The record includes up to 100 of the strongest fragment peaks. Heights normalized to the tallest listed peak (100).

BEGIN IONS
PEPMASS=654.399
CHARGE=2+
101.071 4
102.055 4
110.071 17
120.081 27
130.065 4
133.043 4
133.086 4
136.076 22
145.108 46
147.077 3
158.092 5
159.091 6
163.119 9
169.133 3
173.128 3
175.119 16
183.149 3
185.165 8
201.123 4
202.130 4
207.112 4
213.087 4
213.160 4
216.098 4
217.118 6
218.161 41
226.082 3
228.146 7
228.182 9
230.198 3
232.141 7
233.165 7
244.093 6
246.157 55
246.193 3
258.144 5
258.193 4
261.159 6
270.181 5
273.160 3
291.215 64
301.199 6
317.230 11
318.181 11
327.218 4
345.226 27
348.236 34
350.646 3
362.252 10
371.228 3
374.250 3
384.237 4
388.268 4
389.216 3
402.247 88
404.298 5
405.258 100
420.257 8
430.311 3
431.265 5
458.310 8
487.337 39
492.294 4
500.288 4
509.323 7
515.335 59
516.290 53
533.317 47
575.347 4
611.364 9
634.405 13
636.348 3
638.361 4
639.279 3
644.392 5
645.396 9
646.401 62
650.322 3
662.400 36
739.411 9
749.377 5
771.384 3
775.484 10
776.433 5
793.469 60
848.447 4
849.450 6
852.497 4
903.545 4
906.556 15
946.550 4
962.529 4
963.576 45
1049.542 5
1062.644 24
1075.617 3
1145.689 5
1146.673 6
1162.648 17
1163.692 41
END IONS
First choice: [iTRAQ4plex]-TVGLFLQGGK[iTRAQ4plex], confident
Mods: an iTRAQ 4-plex tag on the N-terminus and an iTRAQ 4-plex tag on K10; Share of listed intensity explained: 72%; Cleavages seen: 9 of 9; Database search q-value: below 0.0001; Protein match: Glycerol-3-phosphate dehydrogenase, mitochondrial (Gpd2, Q64521); Location: 464-473; Species: Mus musculus; Observed mass: 1306.783 Da; Residues the ladder does not order: none
Labelled peaks:
405.258  y3
402.247  b3
291.215  y1
646.401  y5
793.469  y6
515.335  b4
246.157  b1
516.290  y4-NH3
533.317  y4
145.108  whole tag
963.576  y8
218.161  a1
487.337  a4
662.400  b5
348.236  y2
345.226  b2
120.081  F immonium
1062.644  y9
906.556  y7
634.405  a5
317.230  a2
318.181  GLF internal
775.484  b6
645.396  prec-H2O++
233.165  LF-CO internal
261.159  LF internal
644.392  b5-H2O
270.181  VGL internal
431.265  GLFL internal
327.218  b2-H2O
903.545  b7
101.071  Q immonium
946.550  y8-NH3
384.237  b3-H2O
389.216  FLQ internal
374.250  a3

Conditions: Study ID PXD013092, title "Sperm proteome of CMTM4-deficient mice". Biological source: Mus musculus. Sample details: material: sperm; itraq mix: Cmtm4 knockout and wild type. Digested with trypsin. The mass spectrometer was Q Exactive.